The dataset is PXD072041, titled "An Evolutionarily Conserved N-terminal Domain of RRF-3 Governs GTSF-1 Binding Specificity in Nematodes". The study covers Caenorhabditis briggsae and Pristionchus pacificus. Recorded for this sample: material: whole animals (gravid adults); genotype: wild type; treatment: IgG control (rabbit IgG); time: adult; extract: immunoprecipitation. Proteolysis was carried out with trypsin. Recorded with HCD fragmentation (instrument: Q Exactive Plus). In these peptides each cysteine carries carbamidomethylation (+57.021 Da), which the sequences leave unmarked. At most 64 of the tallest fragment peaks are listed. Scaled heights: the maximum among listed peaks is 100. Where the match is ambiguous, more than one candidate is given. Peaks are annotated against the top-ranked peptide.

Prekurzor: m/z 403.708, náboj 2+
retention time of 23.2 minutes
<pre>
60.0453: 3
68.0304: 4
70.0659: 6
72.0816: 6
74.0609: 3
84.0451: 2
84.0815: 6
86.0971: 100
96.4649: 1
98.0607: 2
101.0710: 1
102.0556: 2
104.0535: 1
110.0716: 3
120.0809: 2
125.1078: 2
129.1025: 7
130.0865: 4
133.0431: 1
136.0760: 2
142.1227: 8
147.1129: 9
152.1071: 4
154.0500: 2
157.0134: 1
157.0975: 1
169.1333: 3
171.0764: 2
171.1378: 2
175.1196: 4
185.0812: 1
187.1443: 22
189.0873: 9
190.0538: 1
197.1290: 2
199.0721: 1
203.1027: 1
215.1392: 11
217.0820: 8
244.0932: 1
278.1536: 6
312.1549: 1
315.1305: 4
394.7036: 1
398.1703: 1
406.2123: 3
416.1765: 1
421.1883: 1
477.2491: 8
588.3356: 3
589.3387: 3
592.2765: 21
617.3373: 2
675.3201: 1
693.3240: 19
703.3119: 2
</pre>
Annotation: 147.1129 -> y1 +K | 278.1536 -> y2 +M | 406.2123 -> y4 +GA | 477.2491 -> y5 +A | 592.2765 -> y6 +D | 693.3240 -> y7 +T | 215.1392 -> b2 +LT | 129.1025 -> y1-H2O | 130.0865 -> y1-NH3 | 675.3201 -> y7-H2O | 197.1290 -> b2-H2O | 312.1549 -> b3-H2O | 187.1443 -> a2 | 394.7036 -> precursor-H2O++ | 189.0873 -> int. TD-CO | 199.0721 -> int. TD-H2O | 217.0820 -> int. TD | 244.0932 -> int. DAG | 315.1305 -> int. DAGA | 74.0609 -> immonium T | 84.0815 -> immonium K-NH3 | 86.0971 -> immonium L/I | 104.0535 -> immonium M
Ranked matches:
- LTDAGAMK (99%)
Modifications: none; Elemental formula: C33H59N9O12S; Share of listed intensity explained: 75%; Bond coverage: 6 of 7; Measured neutral mass: 805.401 Da; Stretches of unproven order: G5-A6